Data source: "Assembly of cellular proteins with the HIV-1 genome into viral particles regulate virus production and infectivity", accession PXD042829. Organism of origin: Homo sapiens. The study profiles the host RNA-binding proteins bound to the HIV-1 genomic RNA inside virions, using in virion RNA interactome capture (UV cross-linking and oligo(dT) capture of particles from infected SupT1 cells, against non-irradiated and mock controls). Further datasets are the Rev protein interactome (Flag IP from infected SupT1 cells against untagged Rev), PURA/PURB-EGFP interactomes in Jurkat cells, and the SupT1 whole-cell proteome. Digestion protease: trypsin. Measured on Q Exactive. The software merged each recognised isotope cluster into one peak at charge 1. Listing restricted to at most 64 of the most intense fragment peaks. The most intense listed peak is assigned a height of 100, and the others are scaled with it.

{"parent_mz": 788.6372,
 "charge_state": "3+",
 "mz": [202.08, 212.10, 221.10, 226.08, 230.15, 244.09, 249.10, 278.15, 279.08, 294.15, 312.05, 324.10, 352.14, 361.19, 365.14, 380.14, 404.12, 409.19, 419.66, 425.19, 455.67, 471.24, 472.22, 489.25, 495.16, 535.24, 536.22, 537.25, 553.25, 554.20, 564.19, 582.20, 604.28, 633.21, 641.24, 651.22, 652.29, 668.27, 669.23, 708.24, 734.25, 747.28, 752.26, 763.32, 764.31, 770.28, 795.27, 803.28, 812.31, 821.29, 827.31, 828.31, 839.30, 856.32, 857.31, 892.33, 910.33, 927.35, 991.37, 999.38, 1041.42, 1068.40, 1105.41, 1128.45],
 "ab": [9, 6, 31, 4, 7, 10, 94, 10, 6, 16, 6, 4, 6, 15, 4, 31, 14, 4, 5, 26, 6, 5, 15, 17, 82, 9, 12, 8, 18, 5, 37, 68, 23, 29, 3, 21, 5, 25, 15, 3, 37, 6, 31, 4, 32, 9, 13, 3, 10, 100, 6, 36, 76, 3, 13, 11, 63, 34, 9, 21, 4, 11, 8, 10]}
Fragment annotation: [(294.15, "y2+"), (425.19, "y3+"), (553.25, "y4+"), (827.31, "y6+"), (249.10, "b2+"), (380.14, "b3+"), (495.16, "b4+"), (582.20, "b5+"), (669.23, "b6+"), (770.28, "b7+"), (857.31, "b8+"), (999.38, "b10+"), (230.15, "y2-CH4SO+"), (361.19, "y3-CH4SO+"), (489.25, "y4-CH4SO+"), (535.24, "y4-H2O+"), (536.22, "y4-NH3+"), (763.32, "y6-CH4SO+"), (564.19, "b5-H2O+"), (651.22, "b6-H2O+"), (752.26, "b7-H2O+"), (839.30, "b8-H2O+"), (910.33, "b9-H2O+"), (455.67, "b9-H2O++"), (1068.40, "b11-H2O+"), (221.10, "a2+"), (352.14, "a3+"), (554.20, "a5+"), (641.24, "a6+"), (202.08, "int SN"), (279.08, "int MM[Oxidation]"), (324.10, "int YC[Carbamidomethyl]"), (365.14, "int SNY")]
Best hit: [Gln->pyro-Glu]-QHMDSSTSAASSSNYC[Carbamidomethyl]NQMM[Oxidation]K [moderate]; [Gln->pyro-Glu]-QHMDSSTSAASSSNYC[Carbamidomethyl]NQM[Oxidation]MK [very weak]
Protein: Ribonuclease pancreatic (RNASE1, P61823) | Position in protein: 37-57 | Taxon: Bos taurus